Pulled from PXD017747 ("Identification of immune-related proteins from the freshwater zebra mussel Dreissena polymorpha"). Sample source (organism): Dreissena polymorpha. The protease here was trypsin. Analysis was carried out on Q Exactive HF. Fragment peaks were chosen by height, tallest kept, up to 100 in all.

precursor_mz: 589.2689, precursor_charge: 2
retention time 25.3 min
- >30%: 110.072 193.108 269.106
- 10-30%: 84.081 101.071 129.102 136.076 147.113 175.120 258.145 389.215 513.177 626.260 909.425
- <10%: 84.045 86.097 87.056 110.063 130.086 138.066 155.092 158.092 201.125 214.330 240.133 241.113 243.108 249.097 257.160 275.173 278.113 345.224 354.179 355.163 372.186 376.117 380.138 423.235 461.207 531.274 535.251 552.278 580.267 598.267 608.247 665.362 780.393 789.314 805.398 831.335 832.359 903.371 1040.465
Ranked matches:
- HMEDIYNQK (99%)
Chemical formula: C50H76N14O17S
Mass error: -0.1 ppm
Backbone bonds with an ion: 8 of 8
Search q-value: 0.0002
Observed mass: 1176.523 Da
Order not shown by the fragments: none
Peak annotations: 147.11 (y1) | 275.17 (y2) | 389.22 (y3) | 552.28 (y4) | 665.36 (y5) | 780.39 (y6) | 909.43 (y7) | 1040.47 (y8) | 269.11 (b2) | 513.18 (b4) | 626.26 (b5) | 903.37 (b7) | 129.10 (y1-H2O) | 130.09 (y1-NH3) | 257.16 (y2-H2O) | 258.15 (y2-NH3) | 372.19 (y3-NH3) | 535.25 (y4-NH3) | 380.14 (b3-H2O) | 608.25 (b5-H2O) | 241.11 (a2) | 598.27 (a5) | 580.27 (precursor-H2O++) | 243.11 (internal NQ) | 278.11 (internal YN) | 376.12 (internal MED) | 84.05 (immonium E-H2O) | 84.08 (immonium K-NH3) | 86.10 (immonium L/I) | 87.06 (immonium N) | 101.07 (immonium Q) | 110.07 (immonium H) | 136.08 (immonium Y)